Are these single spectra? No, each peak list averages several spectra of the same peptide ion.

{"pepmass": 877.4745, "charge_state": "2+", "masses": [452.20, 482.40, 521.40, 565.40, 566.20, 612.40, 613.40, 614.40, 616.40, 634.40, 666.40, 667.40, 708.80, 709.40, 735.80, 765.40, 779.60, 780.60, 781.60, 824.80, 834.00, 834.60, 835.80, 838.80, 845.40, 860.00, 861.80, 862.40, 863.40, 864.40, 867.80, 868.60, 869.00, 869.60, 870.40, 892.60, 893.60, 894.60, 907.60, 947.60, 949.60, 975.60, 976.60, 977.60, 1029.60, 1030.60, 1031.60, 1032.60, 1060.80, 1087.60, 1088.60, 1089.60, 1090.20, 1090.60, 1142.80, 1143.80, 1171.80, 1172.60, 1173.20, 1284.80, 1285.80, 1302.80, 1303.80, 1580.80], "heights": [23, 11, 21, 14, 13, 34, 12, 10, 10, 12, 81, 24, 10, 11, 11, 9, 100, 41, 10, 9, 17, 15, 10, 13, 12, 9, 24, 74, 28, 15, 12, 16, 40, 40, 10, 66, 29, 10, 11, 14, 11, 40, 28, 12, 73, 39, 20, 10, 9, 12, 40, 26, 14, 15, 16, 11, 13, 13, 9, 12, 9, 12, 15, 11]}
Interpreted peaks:
y4 565.40
y5 666.40
y6 779.60
y7 892.60
y8 1029.60
y9 1142.80
y12 2+ 765.40
b5 612.40
b7 862.40
b8 975.60
b9 1088.60
b7-NH3 845.40
b10-H2O 1171.80
y3 or b4 452.20
b11-H2O or y10-H2O 1284.80
y10 or b11 1302.80
precursor-H2O 2+ 868.60
b5 iso1 613.40
y5 iso1 667.40
y6 iso1 780.60
b7 iso1 863.40
y7 iso1 893.60
b8 iso1 976.60
y8 iso1 1030.60
b9 iso1 1089.60
y9 iso1 1143.80
Suggested sequence: Q[Gln->pyro-Glu]LLNC[Carbamidomethyl]LHIITLYNR (very high)
Mods: cyclisation to pyroglutamate on Q1 and carbamidomethylation on C5 | Calculated mass: 1752.9345 Da | Intensity explained: 62% | Backbone bonds with an ion: 7 of 13 | Residues whose order the peaks leave open: Q1-L2, L3-C5, L11-R14

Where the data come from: The sample analysed here came from Danio rerio. Precursors were fragmented using CID. Fragments were measured at unit resolution, so match them within 0.5 m/z.